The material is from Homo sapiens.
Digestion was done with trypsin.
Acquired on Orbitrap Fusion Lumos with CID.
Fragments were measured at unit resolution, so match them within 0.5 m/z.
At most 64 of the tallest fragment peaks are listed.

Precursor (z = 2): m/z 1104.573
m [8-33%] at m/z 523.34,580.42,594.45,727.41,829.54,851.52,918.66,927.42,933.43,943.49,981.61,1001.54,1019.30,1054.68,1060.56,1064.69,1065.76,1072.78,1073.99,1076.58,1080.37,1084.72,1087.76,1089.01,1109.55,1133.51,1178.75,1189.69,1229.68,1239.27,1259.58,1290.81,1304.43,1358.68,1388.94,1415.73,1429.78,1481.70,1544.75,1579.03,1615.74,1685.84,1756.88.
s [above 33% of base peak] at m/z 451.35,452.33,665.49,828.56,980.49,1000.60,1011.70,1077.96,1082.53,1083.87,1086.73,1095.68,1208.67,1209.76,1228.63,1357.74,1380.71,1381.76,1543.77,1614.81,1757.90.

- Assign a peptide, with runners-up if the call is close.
  [TMTpro]-FAAAWEEVGDTFEK[TMTpro]
Certainty: near certain, 99%
Could also be: none in contention

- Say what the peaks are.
  451.35 y1 | 523.34 b2 | 580.42 y2 | 594.45 b3 | 665.49 b4 | 727.41 y3 | 828.56 y4 | 829.54 y4 isotope | 851.52 b5 | 943.49 y5 | 980.49 b6 | 981.61 b6 isotope | 1000.60 y6 | 1001.54 y6 isotope | 1095.68 precursor-H2O^2+ | 1109.55 b7 | 1208.67 b8 | 1209.76 b8 isotope | 1228.63 y8 | 1229.68 y8 isotope | 1357.74 y9 | 1358.68 y9 isotope | 1380.71 b10 | 1381.76 b10 isotope | 1481.70 b11 | 1543.77 y10 | 1544.75 y10 isotope | 1614.81 y11 | 1615.74 y11 isotope | 1685.84 y12 | 1756.88 y13 | 1757.90 b13